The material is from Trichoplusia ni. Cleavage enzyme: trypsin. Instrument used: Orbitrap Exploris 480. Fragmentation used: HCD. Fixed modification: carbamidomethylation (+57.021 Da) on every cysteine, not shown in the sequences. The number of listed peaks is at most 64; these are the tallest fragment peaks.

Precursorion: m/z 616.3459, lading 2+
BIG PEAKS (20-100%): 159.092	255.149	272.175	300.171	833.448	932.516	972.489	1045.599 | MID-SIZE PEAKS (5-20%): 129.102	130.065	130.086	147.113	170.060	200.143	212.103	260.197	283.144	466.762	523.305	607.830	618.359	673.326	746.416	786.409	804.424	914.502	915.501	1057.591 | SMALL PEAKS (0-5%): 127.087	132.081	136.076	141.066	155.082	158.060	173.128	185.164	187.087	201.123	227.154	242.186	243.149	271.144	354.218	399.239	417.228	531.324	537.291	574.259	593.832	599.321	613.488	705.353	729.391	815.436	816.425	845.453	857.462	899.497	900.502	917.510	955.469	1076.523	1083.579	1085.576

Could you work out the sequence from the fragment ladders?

In neutral form, the 2+ precursor at m/z 616.3459 has a mass of 1230.677 Da.

The y ladder begins at 19.018 (water plus a proton) and is read from the C-terminus:
y1 147.113: +128.095 = K
y2 260.197: +113.084 = L/I
y4 531.324: +271.127 = perhaps D + R (order unknown)
y5 618.359: +87.035 = S
y6 746.416: +128.057 = Q
y7 833.448: +87.032 = S
y8 932.516: +99.068 = V
y9 1045.599: +113.083 = L/I
Step from the last y ion to MH+: 186.09 = W

b-ion ladder, read starting at the N-terminus, from a single proton (1.007):
b2 300.171: +299.164 = perhaps L/I + W (order unknown)
b3 399.239: +99.068 = V
b ion 857.462: +458.223 = a gap, left open
b ion 972.489: +115.027 = D
b ion 1085.576: +113.087 = L/I
Delta mass, final b ion to full peptide (MH+ minus water): 128.10 = K

The complement of y 531.324 lies 156.09 from b 857.462: R

Result: WLVSQSRDLK, 1230.672 Da (calculated). The steps do not tell L from I, so the letters chosen there are not shown by the ladders.

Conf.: 99%
Peaks accounted for: 932.52 y_8 | 272.18 a_2 | 833.45 y_7 | 300.17 b_2 | 159.09 imm. W | 972.49 b_8 | 1045.60 y_9 | 260.20 y_2 | 607.83 prec-NH3++ | 147.11 y_1 | 129.10 y_1-H2O | 466.76 y_8++ | 746.42 y_6 | 130.09 y_1-NH3 | 523.31 y_9++ | 618.36 y_5 | 914.50 y_8-H2O | 399.24 b_3 | 816.43 y_7-NH3 | 815.44 y_7-H2O | 1085.58 b_9 | 955.47 b_8-NH3 | 242.19 y_2-H2O | 857.46 b_7 | 729.39 y_6-NH3 | 417.23 y_7++ | 531.32 y_4